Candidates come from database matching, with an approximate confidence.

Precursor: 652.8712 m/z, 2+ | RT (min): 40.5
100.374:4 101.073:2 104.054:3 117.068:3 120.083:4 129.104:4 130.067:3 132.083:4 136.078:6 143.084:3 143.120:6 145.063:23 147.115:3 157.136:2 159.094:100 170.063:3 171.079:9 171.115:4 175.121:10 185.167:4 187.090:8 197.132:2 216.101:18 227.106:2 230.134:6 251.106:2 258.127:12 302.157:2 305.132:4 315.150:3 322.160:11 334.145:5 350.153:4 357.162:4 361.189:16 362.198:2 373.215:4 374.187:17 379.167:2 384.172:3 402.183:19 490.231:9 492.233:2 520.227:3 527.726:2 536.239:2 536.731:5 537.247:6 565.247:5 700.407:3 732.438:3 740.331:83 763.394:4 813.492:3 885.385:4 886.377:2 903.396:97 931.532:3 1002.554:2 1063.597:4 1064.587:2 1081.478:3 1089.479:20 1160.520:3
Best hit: AAVSYLTTHLTK
Estimated confidence: 0.90
Backbone bonds with an ion: 5 of 11
From protein: Sugar-binding protein (CKN69_08870, A0A2R7ZVK7)
Location: 99-110
Protein's organism: Carnobacterium divergens
Measured neutral mass: 1303.728 Da
Order not shown by the fragments: S4-Y5, T7-T11
Fragment assignments:
* 147.115 = y1
* 700.407 = y6
* 813.492 = y7
* 1063.597 = y9
* 143.084 = b2
* 129.104 = y1-18
* 136.078 = imm Y
Apparently also in the isolation window: SGAWYSYEGER, charge 2, m/z 652.79; its peaks: b2 145.063, y1 175.121, b3 216.101, y3 361.189, b4 402.183, y4 490.231, b5 565.247, y6 740.331, y7 903.396, y8 1089.479, y9 1160.520

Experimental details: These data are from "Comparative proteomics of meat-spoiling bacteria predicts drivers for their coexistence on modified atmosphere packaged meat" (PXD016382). Sample details: material: bacterial cells; medium: meat simulation medium; time: exponential growth phase. The digest was prepared with trypsin. Acquisition: HCD on Q Exactive HF-X.